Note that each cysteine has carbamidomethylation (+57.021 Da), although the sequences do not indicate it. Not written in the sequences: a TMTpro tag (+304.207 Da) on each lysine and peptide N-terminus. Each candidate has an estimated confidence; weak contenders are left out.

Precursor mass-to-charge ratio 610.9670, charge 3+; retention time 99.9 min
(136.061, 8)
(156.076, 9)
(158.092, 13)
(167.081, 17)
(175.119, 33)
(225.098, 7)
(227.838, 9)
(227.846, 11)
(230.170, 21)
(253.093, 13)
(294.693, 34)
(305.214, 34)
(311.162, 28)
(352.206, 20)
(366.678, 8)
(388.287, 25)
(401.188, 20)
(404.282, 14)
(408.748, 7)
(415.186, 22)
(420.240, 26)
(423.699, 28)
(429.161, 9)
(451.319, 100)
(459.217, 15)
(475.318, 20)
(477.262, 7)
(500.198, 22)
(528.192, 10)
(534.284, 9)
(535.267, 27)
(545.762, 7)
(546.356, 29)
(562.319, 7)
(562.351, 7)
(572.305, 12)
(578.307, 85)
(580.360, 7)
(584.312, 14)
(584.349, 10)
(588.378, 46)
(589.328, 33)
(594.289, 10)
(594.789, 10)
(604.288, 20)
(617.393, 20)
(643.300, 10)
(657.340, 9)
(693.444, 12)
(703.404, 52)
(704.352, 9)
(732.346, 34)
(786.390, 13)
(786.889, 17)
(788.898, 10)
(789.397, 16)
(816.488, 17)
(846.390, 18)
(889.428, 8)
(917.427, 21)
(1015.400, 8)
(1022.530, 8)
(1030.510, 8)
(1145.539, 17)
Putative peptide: DDS[+79.9663]QNAIDHK
Confidence: near certain
Alternatives: none in contention
Precursor error: -0.8 ppm
Matched intensity: 49%
Bond coverage: 6 of 9
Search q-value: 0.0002
From protein: ATPase family AAA domain-containing protein 2 (ATAD2, Q6PL18)
Protein positions: 1188-1197
Neutral mass: 1829.879 Da
Residues the ladder does not order: S3-A6
Fragment matches:
- DH-28 internal, 225.098
- DH internal, 253.093
- y_2^2+, 294.693
- cleaved tag, 305.214
- y_3^2+, 352.206
- y_4^2+, 408.748
- b_1, 420.240
- y_1, 451.319
- b_2, 535.267
- precursor-98^3+, 578.307
- y_2, 588.378
- b_3-98, 604.288
- y_9-98^2+, 657.340
- y_3, 703.404
- b_4-98, 732.346
- y_4, 816.488
- b_5-98, 846.390
- b_6-98, 917.427
- b_6, 1015.400
- b_7-98, 1030.510
- b_8-98, 1145.539

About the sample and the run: Origin (species): Homo sapiens. Sample conditions: method: TMTpro 18-plex, Orbitrap HCD MS2. Peptides were generated by digestion with trypsin. Fragmentation: HCD.